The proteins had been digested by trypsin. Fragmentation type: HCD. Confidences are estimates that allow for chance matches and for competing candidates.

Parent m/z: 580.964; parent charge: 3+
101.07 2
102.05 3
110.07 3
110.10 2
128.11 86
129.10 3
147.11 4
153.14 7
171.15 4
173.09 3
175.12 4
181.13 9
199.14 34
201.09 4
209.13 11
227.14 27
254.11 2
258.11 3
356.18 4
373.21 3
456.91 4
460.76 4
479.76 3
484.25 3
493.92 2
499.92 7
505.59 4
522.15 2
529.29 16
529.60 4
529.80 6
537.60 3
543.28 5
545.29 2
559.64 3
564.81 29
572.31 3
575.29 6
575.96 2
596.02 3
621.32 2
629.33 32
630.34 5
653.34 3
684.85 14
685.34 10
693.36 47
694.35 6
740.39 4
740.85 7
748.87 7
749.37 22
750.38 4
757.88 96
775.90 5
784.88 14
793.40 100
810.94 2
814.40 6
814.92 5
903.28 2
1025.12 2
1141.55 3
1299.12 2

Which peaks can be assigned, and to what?
175.12  y1 +R
460.76  y7^2+
529.29  y8^2+ +H
564.81  y9^2+ +A
629.33  y10^2+ +E
693.36  y11^2+ +Q
757.88  y12^2+ +E
793.40  y13^2+ +A
227.14  b2 +(ac)-LA
356.18  b3 +E
484.25  b4 +Q
684.85  y11-NH3^2+
748.87  y12-H2O^2+
749.37  y12-NH3^2+
784.88  y13-NH3^2+
209.13  b2-H2O
128.11  a1
199.14  a2
575.29  parent-NH3^3+
173.09  AE-CO internal
201.09  AE internal
258.11  EQ internal
101.07  immonium Q
102.05  immonium E
110.07  immonium H

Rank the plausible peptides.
{"(ac)-LAEQEAHYAVRQQR": "99%"}

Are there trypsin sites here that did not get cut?
It contains 1, located after R11.

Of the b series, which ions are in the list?
b2, b3 and b4.